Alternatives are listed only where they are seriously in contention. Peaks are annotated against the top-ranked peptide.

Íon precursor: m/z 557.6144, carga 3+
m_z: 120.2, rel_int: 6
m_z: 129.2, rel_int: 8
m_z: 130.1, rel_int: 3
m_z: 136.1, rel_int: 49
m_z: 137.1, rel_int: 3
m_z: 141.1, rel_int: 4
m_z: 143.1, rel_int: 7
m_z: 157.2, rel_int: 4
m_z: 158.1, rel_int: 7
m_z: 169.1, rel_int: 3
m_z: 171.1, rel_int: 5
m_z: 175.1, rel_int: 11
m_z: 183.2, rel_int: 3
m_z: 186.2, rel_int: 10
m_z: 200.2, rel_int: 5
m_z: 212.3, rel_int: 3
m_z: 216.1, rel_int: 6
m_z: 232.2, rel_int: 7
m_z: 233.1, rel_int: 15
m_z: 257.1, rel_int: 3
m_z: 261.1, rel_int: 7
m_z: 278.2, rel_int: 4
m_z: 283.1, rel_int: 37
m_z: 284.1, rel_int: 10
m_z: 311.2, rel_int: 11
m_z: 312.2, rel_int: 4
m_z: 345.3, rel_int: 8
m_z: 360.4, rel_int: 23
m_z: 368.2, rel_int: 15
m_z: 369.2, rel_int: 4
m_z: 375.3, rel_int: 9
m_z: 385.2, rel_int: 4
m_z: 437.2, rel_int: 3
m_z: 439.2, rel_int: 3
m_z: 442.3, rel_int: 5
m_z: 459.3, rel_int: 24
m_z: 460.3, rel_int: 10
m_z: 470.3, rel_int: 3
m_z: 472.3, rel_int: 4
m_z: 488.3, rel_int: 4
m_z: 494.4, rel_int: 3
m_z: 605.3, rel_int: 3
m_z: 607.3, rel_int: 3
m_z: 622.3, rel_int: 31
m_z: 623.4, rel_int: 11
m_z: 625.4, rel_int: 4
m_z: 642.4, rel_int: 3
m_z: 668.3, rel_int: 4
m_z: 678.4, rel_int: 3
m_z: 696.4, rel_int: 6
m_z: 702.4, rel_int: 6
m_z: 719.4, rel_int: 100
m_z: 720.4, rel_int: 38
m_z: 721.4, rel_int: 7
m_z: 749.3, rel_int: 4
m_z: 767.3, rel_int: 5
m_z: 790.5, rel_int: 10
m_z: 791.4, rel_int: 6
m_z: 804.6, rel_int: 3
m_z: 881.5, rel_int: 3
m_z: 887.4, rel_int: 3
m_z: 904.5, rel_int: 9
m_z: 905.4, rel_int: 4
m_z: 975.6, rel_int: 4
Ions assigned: 175.1 [y1], 232.2 [y2], 345.3 [y3], 459.3 [y4], 311.2 [b2], 368.2 [b3], 625.4 [b6], 157.2 [y1-H2O], 158.1 [y1-NH3], 283.1 [a2], 120.2 [imm(F)], 136.1 [imm(Y)], 369.2 [b3+i], 460.3 [y4+i]
Hits: {"YFGLSGSANAPFNLGR": "medium", "YFGLSGASNAPFNLGR": "very low"}
These differ by one swap of neighbours.

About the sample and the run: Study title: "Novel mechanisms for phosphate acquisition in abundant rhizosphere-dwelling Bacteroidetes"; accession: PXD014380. Species sampled: Flavobacterium sp. 316. Sample details: strain: DSM2064 (UW101); treatment: phosphate deplete; dose: 50 µM KH2PO4; medium: Minimal A medium with glucose. Cleavage enzyme: trypsin. The data come from Orbitrap Fusion ETD. Fragment tolerance: 0.5 m/z.